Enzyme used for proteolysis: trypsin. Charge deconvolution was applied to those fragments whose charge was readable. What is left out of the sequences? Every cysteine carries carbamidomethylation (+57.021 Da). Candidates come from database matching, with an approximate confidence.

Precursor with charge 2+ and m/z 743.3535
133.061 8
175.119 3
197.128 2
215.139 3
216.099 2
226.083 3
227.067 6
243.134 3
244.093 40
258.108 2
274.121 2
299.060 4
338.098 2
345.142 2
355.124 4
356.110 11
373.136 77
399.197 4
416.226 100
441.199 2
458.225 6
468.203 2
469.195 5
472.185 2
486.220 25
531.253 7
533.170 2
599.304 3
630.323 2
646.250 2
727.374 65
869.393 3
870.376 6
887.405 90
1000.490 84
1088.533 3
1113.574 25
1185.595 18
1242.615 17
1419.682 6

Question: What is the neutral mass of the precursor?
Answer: The neutral mass is 1484.692 Da, from (m/z − 1.00728) × 2.

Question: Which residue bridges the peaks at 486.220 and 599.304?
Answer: Subtraction gives 113.084, which matches the residue mass of leucine or isoleucine (L/I) (113.084).

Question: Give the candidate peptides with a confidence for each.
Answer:
* DQEIICPVDPSGR (very strong, 99%)

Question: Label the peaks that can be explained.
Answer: 175.12 -> y1, 197.13 -> int PV, 215.14 -> int EI-CO, 216.10 -> a2, 226.08 -> b2-H2O, 227.07 -> b2-NH3, 243.13 -> int EI, 244.09 -> b2, 258.11 -> int QE, 274.12 -> int IC, 345.14 -> a3, 355.12 -> b3-H2O, 356.11 -> b3-NH3, 373.14 -> b3, 399.20 -> y4-NH3, 416.23 -> y4, 458.23 -> a4, 469.20 -> b4-NH3, 472.19 -> int CPVD, 486.22 -> b4, 531.25 -> y5, 599.30 -> b5, 630.32 -> y6, 727.37 -> y7, 869.39 -> y8-H2O, 870.38 -> y8-NH3, 887.41 -> y8, 1000.49 -> y9, 1113.57 -> y10, 1242.62 -> y11

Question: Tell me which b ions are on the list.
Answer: b2, b3, b4 and b5.

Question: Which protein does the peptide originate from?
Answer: Isoleucine--tRNA ligase, cytoplasmic (LOC113503469, A0A7E5WKN8, Trichoplusia ni), residues 345 to 357.

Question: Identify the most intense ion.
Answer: The annotation at m/z 416.226 is y4, which stands for the last 4 residues (PSGR), charge 1+.